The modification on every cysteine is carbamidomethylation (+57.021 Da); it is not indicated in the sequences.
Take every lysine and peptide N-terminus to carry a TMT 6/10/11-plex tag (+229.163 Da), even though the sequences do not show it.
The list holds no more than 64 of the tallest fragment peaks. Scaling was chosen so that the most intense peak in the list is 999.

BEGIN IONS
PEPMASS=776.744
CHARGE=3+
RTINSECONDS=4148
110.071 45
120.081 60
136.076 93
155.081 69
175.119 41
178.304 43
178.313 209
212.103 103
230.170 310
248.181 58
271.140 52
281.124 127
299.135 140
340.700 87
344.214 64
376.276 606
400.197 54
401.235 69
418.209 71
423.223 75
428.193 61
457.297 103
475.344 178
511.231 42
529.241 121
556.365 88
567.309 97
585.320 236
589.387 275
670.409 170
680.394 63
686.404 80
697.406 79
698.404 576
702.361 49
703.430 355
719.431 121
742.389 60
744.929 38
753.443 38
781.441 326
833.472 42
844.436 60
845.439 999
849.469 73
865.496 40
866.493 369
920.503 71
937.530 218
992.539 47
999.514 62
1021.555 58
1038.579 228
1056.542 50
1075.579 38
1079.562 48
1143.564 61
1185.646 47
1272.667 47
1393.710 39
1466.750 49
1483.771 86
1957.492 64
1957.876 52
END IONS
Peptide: NGPSLM[Oxidation]PGGSFTAYNNVK
How sure: 99%
Not ruled out: none in contention
Formula: C97[13C]8H164N24[15N]2O31S
Theoretical neutral mass: 2327.1986 Da
Explained intensity: 76%
Backbone bonds with an ion: 15 of 17
Observed mass: 2327.210 Da
Marked peaks:
120.081: Imm-F
136.076: Imm-Y
155.081: internal GP
212.103: internal PGG
230.170: tag ion
299.135: internal PGGS
344.214: b1
376.276: y1
401.235: b2
475.344: y2
567.309: b4-H2O
585.320: b4
589.387: y3
670.409: a5
680.394: b5-H2O
686.404: y4-NH3
698.404: b5
703.430: y4
742.389: y12^2
781.441: b6-CH4SO
845.439: b6
849.469: y5-NH3
866.493: y5
920.503: y6-NH3
937.530: y6
992.539: b9-CH4SO
999.514: b8
1021.555: y7-NH3
1038.579: y7
1056.542: b9
1079.562: b10-CH4SO
1143.564: b10
1185.646: y8
1466.750: y12-NH3
1483.771: y12

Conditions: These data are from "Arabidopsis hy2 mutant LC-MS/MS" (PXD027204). Sample origin: Arabidopsis thaliana. Conditions of this sample: strain: Col-4; material: seedlings; genotype: wild type; medium: half-strength Murashige and Skoog, 1% sucrose, agar; fraction: 5. Digestion enzyme: trypsin. How were the spectra acquired? On Orbitrap Fusion Lumos, using HCD.